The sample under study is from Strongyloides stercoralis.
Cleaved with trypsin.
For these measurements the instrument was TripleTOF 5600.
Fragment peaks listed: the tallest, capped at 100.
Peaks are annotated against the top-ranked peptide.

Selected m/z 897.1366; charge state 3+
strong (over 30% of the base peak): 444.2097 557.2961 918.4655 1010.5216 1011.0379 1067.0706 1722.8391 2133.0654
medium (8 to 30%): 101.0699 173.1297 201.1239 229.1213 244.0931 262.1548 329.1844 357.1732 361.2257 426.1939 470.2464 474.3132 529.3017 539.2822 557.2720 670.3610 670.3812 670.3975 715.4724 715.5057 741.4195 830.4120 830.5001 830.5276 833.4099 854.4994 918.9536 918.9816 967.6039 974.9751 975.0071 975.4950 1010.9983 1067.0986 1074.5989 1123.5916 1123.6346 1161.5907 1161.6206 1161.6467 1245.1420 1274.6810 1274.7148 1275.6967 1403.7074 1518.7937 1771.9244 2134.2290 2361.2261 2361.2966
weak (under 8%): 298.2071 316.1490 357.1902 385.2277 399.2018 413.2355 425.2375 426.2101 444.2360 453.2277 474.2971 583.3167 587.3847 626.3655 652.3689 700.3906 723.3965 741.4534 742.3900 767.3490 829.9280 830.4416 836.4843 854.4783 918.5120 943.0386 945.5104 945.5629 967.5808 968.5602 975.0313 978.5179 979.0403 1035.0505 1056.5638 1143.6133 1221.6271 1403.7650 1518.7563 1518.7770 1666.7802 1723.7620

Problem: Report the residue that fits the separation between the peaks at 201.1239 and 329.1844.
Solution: Difference 128.0605, in line with glutamine (Q) (residue mass 128.0586).

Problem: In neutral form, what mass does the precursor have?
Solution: 2688.388 Da, where the mass equals 3 times (m/z − 1.00728).

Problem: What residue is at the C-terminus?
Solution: R (arginine).

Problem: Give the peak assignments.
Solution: y2 (262.15), y3 (361.23), y4 (474.30), y5 (587.38), y6 (715.47), y7 (830.50), y9 (1074.60), y10 (1161.62), y11 (1274.68), y12 (1403.77), y13 (1518.76), y14++ (833.41), y15 (1722.84), y16++ (918.47), y17++ (975.01), y18++ (1010.52), y19++ (1067.07), y20++ (1123.59), y21 (2361.23), y22++ (1245.14), y22+++ (830.44), b2 (201.12), b3 (329.18), b4 (444.21), b5 (557.30), b6 (670.38), b7 (741.42), b8 (854.50), b9 (967.58), y9-H2O (1056.56), y10-H2O (1143.61), y16-CH4SO (1771.92), y18-CH4SO++ (978.52), b4-H2O (426.19), b5-H2O (539.28), b6-H2O (652.37), b7-H2O (723.40), b8-H2O (836.48), a2 (173.13), a5 (529.30), int DI (229.12), int QD (244.09), imm(Q) (101.07)

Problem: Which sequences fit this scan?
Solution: SLQDIIAILGM(+15.99)DELSEDDKLIVSR
Reliability: 99%
Could also be: none found